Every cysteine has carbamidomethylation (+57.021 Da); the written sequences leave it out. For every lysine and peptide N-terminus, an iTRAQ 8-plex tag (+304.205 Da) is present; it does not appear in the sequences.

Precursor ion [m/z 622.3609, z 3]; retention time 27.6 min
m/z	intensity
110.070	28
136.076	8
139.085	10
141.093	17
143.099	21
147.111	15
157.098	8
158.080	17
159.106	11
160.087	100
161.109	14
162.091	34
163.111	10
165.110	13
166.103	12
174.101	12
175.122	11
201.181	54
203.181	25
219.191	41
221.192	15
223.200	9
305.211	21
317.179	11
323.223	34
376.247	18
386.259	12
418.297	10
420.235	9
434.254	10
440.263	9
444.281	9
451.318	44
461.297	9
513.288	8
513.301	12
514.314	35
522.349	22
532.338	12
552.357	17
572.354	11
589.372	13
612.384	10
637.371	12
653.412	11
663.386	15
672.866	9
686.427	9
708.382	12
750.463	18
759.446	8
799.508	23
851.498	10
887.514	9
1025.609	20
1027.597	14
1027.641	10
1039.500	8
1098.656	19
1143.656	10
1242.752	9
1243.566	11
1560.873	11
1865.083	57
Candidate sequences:
- AHVFQIDPTTK [very strong, 99%]
Elemental formula: C71[13C]14H137N21[15N]2O23
Precursor mass error: -3.2 ppm
Matched intensity: 17%
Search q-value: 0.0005
Protein match: Homer protein homolog 3 (Homer3, Q99JP6)
Position in protein: 14-24
Organism: Mus musculus
Observed mass: 1864.061 Da
Stretches of unproven order: I6-D7
Ion assignments: y1 at 451.318, y2 at 552.357, y3 at 653.412, y4 at 750.463, b1 at 376.247, b2 at 513.301, b3 at 612.384, b4 at 759.446, b5 at 887.514, immonium H at 110.070, intact tag at 305.211

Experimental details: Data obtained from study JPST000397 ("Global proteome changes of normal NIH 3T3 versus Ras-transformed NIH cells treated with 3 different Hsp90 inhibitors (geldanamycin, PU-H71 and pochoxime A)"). The origin of the sample is Mus musculus. Conditions of this sample: material: cultured fibroblast cells; time: 24 h treatment; medium: DMEM with 10% fetal bovine serum; mixed in run: normal NIH-3T3 and Ras-transformed NIH-3T3 cells treated with vehicle (DMSO), geldanamycin, PU-H71 or pochoxime A. The peptides come from proteins digested with trypsin. Instrument of acquisition: TripleTOF 5600.